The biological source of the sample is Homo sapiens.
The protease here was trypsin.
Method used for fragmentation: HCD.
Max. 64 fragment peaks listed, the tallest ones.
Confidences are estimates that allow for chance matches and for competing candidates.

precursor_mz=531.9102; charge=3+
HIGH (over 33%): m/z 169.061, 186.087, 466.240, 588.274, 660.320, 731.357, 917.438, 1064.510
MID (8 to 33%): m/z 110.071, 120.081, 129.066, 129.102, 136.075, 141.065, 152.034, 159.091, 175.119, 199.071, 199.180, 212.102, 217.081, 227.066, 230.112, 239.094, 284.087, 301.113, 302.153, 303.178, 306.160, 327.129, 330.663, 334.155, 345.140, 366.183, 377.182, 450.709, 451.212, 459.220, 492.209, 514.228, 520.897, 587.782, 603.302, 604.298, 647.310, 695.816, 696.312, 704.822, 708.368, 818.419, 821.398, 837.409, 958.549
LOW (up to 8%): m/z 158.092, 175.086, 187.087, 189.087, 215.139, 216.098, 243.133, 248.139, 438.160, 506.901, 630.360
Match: GQDTQFWAGHYGAR, firm
Chemical formula: C71H96N22O21
Theoretical neutral mass: 1592.7120 Da
Share of listed intensity explained: 79%
Bonds covered: 10 of 13
Protein match: F-box only protein 27 (FBXO27, Q8NI29)
Neutral mass: 1592.709 Da
What each peak is: 110.071 (immonium H), 120.081 (immonium F), 129.066 (AG internal), 136.075 (immonium Y), 158.092 (a2), 159.091 (immonium W), 169.061 (b2-NH3), 175.119 (y1), 186.087 (b2), 189.087 (DT-CO internal), 199.071 (DT-H2O internal), 212.102 (TQ-H2O internal), 217.081 (DT internal), 230.112 (TQ internal), 284.087 (b3-NH3), 301.113 (b3), 302.153 (y5++), 303.178 (y3), 306.160 (FW-CO internal), 327.129 (QDT-H2O internal), 330.663 (y6++), 334.155 (FW internal), 345.140 (QDT internal), 366.183 (y7++), 377.182 (TQF internal), 450.709 (y8-NH3++), 451.212 (y8-NH3++ M+1), 459.220 (y8++), 466.240 (y4), 492.209 (DTQF internal), 588.274 (y10-NH3++), 603.302 (y5), 647.310 (y11++), 660.320 (y6), 695.816 (y12-H2O++), 696.312 (y12-NH3++), 704.822 (y12++), 731.357 (y7), 917.438 (y8), 1064.510 (y9)